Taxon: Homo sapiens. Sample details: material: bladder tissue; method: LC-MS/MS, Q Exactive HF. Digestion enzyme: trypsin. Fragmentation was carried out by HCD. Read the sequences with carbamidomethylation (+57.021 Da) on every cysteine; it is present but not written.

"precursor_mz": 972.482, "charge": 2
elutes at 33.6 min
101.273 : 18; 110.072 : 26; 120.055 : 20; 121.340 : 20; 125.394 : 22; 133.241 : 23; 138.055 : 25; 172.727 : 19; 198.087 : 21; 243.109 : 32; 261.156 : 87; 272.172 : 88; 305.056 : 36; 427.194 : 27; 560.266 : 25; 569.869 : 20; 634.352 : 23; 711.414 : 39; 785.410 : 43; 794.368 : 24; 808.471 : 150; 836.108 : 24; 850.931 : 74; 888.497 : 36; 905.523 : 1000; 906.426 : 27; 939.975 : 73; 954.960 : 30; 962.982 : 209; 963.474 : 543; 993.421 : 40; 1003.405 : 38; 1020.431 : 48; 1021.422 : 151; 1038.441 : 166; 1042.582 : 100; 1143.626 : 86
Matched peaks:
ion	m/z
y2	272.17
y6	711.41
y7	808.47
y8	905.52
y9	1042.58
y10	1143.63
y15²⁺	785.41
y16²⁺	850.93
b2	243.11
b10	1038.44
y8-NH3	888.50
b10-H2O	1020.43
b10-NH3	1021.42
precursor-H2O²⁺	962.98
precursor-NH3²⁺	963.47
int. PPPQTL	634.35
imm(H)	110.07
Interpretation: QNMGPSGQTHPPPQTLPR picked at isotope +1
P(correct): 0.90
Modifications: none
Molecular formula: C82H131N27O26S
Monoisotopic mass: 1941.9479 Da
Backbone bonds with an ion: 8 of 17
Protein: RNA-binding protein 12 (RBM12, Q9NTZ6)
Location: 393-410
Species: Homo sapiens
Neutral mass: 1942.949 Da (M+1 peak)
Residues whose order the peaks leave open: Q1-N2, G4-Q8, P13-L16, P17-R18